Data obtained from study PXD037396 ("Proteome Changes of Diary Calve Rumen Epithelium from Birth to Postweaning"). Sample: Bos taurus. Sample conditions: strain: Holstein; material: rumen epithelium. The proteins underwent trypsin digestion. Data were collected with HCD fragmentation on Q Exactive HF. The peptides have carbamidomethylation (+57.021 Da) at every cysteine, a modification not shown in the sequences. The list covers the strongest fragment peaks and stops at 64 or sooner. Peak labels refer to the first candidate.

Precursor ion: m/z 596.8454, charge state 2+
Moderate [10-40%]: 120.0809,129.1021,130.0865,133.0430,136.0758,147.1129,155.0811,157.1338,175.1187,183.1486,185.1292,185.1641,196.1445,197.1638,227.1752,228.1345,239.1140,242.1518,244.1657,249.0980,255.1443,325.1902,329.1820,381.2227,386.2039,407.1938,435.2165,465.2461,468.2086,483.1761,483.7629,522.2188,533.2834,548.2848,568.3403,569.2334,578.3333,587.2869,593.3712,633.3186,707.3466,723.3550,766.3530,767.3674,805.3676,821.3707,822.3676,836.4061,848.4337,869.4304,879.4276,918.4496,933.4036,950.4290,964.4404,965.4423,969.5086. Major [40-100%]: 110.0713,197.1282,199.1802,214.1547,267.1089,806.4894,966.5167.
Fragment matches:
- 147.1129: y1
- 244.1657: y2
- 381.2227: y3
- 593.3712: y5
- 806.4894: y8
- 966.5167: y9
- 483.7629: y9^2
- 227.1752: b2
- 129.1021: y1-H2O
- 130.0865: y1-NH3
- 199.1802: a2
- 110.0713: imm H
- 133.0430: imm C(cam)
Top candidate: LLCGGVLVHPK
Assignment confidence: 0.99
Matched intensity: 29%
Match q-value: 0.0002
From protein: tissue kallikrein (KLK13, F1MGR5)
Residues: 60-70
Measured neutral mass: 1191.676 Da
Order not fixed by the main ion series: G4-V6, L7-V8